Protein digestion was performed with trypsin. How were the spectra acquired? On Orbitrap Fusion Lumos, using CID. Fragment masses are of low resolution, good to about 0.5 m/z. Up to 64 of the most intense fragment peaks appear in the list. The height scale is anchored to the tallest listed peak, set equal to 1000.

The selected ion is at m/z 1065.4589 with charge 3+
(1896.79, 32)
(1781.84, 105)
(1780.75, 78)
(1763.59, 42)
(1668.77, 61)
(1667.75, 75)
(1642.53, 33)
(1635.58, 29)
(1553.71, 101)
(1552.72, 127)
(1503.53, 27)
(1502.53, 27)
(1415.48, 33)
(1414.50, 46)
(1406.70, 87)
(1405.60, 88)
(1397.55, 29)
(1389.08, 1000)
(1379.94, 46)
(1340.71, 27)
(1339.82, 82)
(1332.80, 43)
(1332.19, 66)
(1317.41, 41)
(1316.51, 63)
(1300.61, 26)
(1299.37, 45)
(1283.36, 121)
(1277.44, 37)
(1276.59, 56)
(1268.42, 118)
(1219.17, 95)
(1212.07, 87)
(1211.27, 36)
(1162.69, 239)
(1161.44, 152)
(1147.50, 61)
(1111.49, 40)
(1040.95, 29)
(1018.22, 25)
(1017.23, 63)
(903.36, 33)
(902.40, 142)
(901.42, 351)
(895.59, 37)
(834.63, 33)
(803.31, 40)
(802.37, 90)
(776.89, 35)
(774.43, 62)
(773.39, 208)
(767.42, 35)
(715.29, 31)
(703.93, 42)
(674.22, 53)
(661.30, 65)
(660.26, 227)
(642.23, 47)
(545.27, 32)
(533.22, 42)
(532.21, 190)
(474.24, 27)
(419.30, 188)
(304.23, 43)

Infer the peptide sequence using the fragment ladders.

Converting the precursor at m/z 1065.4589 (3+) to neutral mass gives 3193.355 Da.

y ions in order from the C-terminus, measured from water plus a proton (19.018):
y2 304.23: +285.21 = a gap (could be E + R, or V + W, in either order)
y3 419.30: +115.07 = D
y4 532.21: +112.91 = L/I
y5 660.26: +128.05 = Q
y6 773.39: +113.13 = L/I
y7 902.40: +129.01 = E
y ion 1299.37: +396.97 = a stretch of undetermined residues
y ion 1414.50: +115.13 = D
y ion 1642.53: +228.03 = a gap (could be D + L/I, or E + V, or M + P, or N + N, in either order)
Last y ion to MH+: 1551.83 = a stretch of undetermined residues

The b ladder begins at 1.007 (a proton) and is read from the N-terminus:
b2 474.24: +473.23 = a gap (could be D + E, or F + P, or L/I + M, or M(+15.99) + P, after taking off the terminal +229.16, in either order)
b3 545.27: +71.03 = A
b4 674.22: +128.95 = E
b5 802.37: +128.15 = Q
b6 901.42: +99.05 = V
b8 1161.44: +260.02 = a gap (could be E + M, or F + L/I, or L/I + M(+15.99), or P + Y, in either order)
b9 1276.59: +115.15 = D
b10 1405.60: +129.01 = E
b11 1552.72: +147.12 = F
b12 1667.75: +115.03 = D
b13 1780.75: +113.00 = L/I

Combined: [473.23 Da]AEQV[260.02 Da]DEFDLD[396.97 Da]ELQLD[285.21 Da]. These steps give only the mass of each gap. Leu and Ile weigh the same, so both are written L.

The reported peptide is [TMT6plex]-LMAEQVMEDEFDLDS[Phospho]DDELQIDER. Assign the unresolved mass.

473.23: [TMT6plex]-LM, 473.287 by calculation
260.02: ME, 260.083 by calculation
396.97: S[Phospho]DD, 397.052 by calculation
285.21: ER, 285.144 by calculation
The peptide's calculated mass is 3193.356 Da.

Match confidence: firm, 99%
Marked peaks: 304.23: y_2, 419.30: y_3, 474.24: b_2, 532.21: y_4, 533.22: y_4 isotope, 545.27: b_3, 642.23: y_5-H2O, 660.26: y_5, 661.30: y_5 isotope, 674.22: b_4, 715.29: y_12-H3PO4++, 773.39: y_6, 802.37: b_5, 803.31: b_5 isotope, 895.59: y_14++, 901.42: b_6, 902.40: y_7, 903.36: y_7 isotope, 1040.95: b_16-H3PO4++, 1161.44: b_8, 1162.69: b_18-H3PO4++, 1219.17: b_19-H3PO4++, 1268.42: b_19++, 1276.59: b_9, 1277.44: b_9 isotope, 1283.36: b_20-H3PO4++, 1299.37: y_10, 1316.51: y_11-H3PO4, 1317.41: y_11-H3PO4 isotope, 1332.19: b_20++, 1339.82: b_21-H3PO4++, 1389.08: b_21++, 1405.60: b_10, 1406.70: b_10 isotope, 1414.50: y_11, 1415.48: y_11 isotope, 1552.72: b_11, 1553.71: b_11 isotope, 1642.53: y_13, 1667.75: b_12, 1668.77: b_12 isotope, 1780.75: b_13, 1781.84: b_13 isotope